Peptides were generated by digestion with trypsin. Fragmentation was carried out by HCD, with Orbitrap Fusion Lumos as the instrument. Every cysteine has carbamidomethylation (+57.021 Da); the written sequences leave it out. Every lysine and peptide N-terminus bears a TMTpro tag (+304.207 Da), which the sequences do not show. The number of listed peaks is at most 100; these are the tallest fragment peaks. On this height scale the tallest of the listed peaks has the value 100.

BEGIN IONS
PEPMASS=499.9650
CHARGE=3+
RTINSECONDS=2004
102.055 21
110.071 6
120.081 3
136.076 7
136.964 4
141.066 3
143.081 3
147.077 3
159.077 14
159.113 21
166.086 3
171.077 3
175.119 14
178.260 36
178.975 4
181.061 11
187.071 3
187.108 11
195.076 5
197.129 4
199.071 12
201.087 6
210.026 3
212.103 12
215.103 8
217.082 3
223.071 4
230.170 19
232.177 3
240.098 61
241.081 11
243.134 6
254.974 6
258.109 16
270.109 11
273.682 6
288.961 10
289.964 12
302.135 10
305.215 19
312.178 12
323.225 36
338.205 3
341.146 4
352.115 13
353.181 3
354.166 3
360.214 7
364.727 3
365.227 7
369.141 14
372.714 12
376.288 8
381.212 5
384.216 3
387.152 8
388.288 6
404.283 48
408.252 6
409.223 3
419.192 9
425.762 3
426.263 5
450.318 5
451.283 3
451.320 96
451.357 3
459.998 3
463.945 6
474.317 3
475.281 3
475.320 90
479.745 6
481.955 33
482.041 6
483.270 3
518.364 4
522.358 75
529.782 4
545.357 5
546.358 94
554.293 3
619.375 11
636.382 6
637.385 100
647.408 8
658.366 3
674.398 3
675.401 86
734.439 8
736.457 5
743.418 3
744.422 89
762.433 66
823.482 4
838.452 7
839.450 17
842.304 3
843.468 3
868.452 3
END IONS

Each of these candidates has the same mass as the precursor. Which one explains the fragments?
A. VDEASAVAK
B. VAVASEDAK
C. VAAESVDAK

The answer is C. In terms of matched b and y ions, the counts are 4 for A, 5 for B and 10 for C.

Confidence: high
Ions assigned:
451.320,y(1)
522.358,y(2)
637.385,y(3)
736.457,y(4)
823.482,y(5)
404.283,b(1)
475.320,b(2)
546.358,b(3)
675.401,b(4)
762.433,b(5)
619.375,y(3)-H2O
360.214,y(4)-NH3++
744.422,b(5)-H2O
376.288,a(1)
518.364,a(3)
647.408,a(4)
734.439,a(5)
143.081,internal-AA
159.077,internal-DA-CO
159.113,internal-SV-CO
187.071,internal-DA
187.108,internal-SV
199.071,internal-ES-H2O
201.087,internal-AE
215.103,internal-VD
217.082,internal-ES
302.135,internal-SVD
102.055,imm E
305.215,tag ion